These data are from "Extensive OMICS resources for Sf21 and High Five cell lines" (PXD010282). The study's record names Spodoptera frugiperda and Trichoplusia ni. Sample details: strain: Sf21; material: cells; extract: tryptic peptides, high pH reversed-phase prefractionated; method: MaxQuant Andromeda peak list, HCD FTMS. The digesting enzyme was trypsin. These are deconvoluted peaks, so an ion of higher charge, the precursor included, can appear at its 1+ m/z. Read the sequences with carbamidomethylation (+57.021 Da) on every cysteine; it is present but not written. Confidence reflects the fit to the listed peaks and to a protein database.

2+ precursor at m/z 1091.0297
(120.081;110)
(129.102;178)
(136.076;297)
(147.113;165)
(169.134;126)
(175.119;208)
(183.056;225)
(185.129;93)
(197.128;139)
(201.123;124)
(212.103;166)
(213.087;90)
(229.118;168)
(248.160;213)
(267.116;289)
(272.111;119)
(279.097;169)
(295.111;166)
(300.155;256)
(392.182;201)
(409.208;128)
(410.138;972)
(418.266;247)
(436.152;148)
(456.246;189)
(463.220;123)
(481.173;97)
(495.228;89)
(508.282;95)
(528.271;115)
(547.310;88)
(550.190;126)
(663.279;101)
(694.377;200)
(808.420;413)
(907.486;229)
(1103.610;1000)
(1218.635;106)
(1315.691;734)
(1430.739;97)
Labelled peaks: y1 +K = 147.11, y2 +T = 248.16, y4 +GI = 418.27, y5 +E = 547.31, y6 +F = 694.38, y7 +N = 808.42, y8 +V = 907.49, y10 +PV = 1103.61, y11 +D = 1218.64, y12 +P = 1315.69, b2 +MY = 295.11, b3 +D = 410.14, y1-18 = 129.10, b6-18 = 663.28, a2 = 267.12, internal-PV-28 = 169.13, internal-LA = 185.13, internal-PV = 197.13, internal-DL-28 = 201.12, internal-NP = 212.10, internal-PD = 213.09, internal-DL = 229.12, internal-YD = 279.10, internal-DLA = 300.16, internal-YDL = 392.18, internal-PDPV = 409.21, internal-YDLA = 463.22, immonium F = 120.08, immonium Y = 136.08
Match: MYDLASANPDPVVNFEGITK
Confidence: very high, 99%
Chemical formula: C97H149N23O32S
Calculated monoisotopic mass: 2180.0460 Da
Error: -0.5 ppm
Cleavages seen: 12 of 19